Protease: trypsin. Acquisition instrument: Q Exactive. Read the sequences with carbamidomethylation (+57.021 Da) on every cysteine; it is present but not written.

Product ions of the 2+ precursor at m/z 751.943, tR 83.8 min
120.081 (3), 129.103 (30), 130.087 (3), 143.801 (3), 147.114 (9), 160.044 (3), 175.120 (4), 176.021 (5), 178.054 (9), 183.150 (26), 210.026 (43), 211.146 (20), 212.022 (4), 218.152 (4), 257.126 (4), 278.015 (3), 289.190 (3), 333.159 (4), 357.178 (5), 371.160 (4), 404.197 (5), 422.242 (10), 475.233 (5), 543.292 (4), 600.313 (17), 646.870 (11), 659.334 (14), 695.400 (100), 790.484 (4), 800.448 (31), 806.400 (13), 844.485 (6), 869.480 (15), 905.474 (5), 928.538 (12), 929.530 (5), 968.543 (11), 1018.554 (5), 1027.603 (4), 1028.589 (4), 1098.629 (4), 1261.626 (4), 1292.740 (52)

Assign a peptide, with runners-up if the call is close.
LPPGGIVGVIGPNGAGK [0.90]

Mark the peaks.
y(16)^2+ (695.400); y(15) (1292.740); y(1)-H2O (129.103); a(2) (183.150); b(2) (211.146); y(7) (600.313); y(10) (869.480); y(11) (968.543); y(15)^2+ (646.870); b(5) (422.242); y(1) (147.114); b(9) (790.484); y(6) (543.292); y(1)-NH3 (130.087)
Apparently also in the isolation window: KIDQLVFPSADAAK (2+), giving y(2) (218.152); y(3) (289.190); y(7) (659.334); y(9) (905.474); b(9) (1028.589)